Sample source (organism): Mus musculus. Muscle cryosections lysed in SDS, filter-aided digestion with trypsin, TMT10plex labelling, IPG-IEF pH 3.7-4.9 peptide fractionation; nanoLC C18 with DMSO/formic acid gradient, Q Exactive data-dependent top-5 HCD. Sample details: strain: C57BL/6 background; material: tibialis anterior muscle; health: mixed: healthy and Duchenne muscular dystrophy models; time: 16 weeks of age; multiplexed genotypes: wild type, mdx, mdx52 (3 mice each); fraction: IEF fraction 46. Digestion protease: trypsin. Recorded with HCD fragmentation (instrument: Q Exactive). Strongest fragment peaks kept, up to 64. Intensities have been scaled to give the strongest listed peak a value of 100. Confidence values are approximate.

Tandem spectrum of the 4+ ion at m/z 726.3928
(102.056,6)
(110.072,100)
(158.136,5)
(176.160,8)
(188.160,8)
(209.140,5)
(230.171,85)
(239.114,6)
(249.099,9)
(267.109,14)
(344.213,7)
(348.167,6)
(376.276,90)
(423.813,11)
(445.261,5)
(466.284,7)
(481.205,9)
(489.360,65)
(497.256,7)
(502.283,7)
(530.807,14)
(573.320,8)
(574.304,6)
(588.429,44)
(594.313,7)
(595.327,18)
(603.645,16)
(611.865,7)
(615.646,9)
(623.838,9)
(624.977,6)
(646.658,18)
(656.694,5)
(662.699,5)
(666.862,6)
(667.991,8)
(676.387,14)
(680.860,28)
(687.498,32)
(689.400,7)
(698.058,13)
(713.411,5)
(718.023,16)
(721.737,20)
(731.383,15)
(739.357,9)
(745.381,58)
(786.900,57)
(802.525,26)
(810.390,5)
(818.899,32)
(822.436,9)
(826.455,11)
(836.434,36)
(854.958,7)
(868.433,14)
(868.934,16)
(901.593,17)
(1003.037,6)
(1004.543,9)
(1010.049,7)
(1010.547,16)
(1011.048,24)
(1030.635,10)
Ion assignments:
ion	m/z
y1 +K(+229.16)	376.276
y2 +I	489.360
y3 +V	588.429
y4 +V	687.498
y5 +D	802.525
y6 +V	901.593
y7 +E	1030.635
b1 +(+229.16)-N	344.213
b2 +T	445.261
b3 +E	574.304
b4++ +K(+229.16)	466.284
b5++ +E	530.807
b6++ +E	595.327
b7++ +G	623.838
b8++ +N	680.860
b9++ +E	745.381
b10++ +M(+15.99)	818.899
b11++ +V	868.433
b12+++ +H	624.977
b13+++ +E	667.991
b15+++ +VD	739.357
b10-NH3++	810.390
int HE-CO	239.114
int HE-H2O	249.099
int HE	267.109
int HEVD	481.205
imm. E	102.056
imm. H	110.072
whole tag	230.171
b11++ isotope	868.934
Peptide call: (+229.16)-NTEK(+229.16)EEGNEM(+15.99)VHEVDVVIK(+229.16) (0.99)
Formula: C116[13C]12H211N28[15N]3O42S
Calculated monoisotopic mass: 2901.5362 Da
Error: +2.0 ppm
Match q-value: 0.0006
Protein match: Coagulation factor X (F10, O88947)
Neutral mass: 2901.542 Da